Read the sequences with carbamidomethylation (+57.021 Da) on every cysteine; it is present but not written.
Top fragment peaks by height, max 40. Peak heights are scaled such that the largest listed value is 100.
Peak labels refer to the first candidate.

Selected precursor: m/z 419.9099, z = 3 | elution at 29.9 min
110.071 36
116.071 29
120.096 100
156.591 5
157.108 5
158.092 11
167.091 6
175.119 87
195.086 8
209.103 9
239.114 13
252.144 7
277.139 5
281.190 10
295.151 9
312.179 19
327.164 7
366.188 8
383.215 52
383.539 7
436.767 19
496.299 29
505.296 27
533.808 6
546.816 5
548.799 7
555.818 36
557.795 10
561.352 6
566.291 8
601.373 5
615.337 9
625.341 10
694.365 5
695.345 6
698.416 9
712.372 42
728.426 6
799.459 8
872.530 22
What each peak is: 110.071 immonium H, 120.096 a1, 156.591 y2++, 157.108 y1-H2O, 158.092 y1-NH3, 175.119 y1, 209.103 int(AH), 239.114 int(TH), 295.151 y2-NH3, 312.179 y2, 366.188 y3-NH3, 383.215 y3, 436.767 y7++, 496.299 y4, 505.296 y8++, 546.816 y9-H2O++, 555.818 y9++, 625.341 y5, 694.365 y6-H2O, 695.345 y6-NH3, 712.372 y6, 872.530 y7
Ranking:
* [Dimethyl:2H(4)]-DTHK[Dimethyl:2H(4)]SEIAHR - fairly high
Modifications: a deuterated dimethyl label on the N-terminus and a deuterated dimethyl label on K4 | Molecular formula: C53H80[2H]8N18O17 | Error: +0.1 ppm | Share of listed intensity explained: 78% | Source protein: Albumin (ALB, P02769) | Residues: 25-34 | Measured neutral mass: 1256.708 Da

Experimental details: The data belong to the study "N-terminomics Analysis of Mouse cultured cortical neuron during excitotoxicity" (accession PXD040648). The origin of the sample is Mus musculus. The study asks which neuronal proteins are proteolytically processed during glutamate-induced excitotoxicity, using N-terminomics (TAILS) on cultured mouse cortical neurons. Untreated neurons and neurons treated with 100 µM glutamate, with or without 20 µM calpeptin, for 30 or 240 min were differentially dimethyl-labelled and combined 1:1, in three biological replicates. These runs appear to be fractions of a calpeptin plus glutamate, 240 min, replicate 3 mix. RIPA lysates, acetone precipitation, reduction/alkylation, light/heavy formaldehyde dimethylation, 1:1 mixing, trypsin digestion, polyglycerol-aldehyde negative selection of N-terminal peptides (TAILS), SDB-RPS desalting, fractionation, LC-MS/MS on LTQ-Orbitrap. The proteins underwent trypsin digestion. Fragment spectra were generated by HCD and measured on LTQ Orbitrap.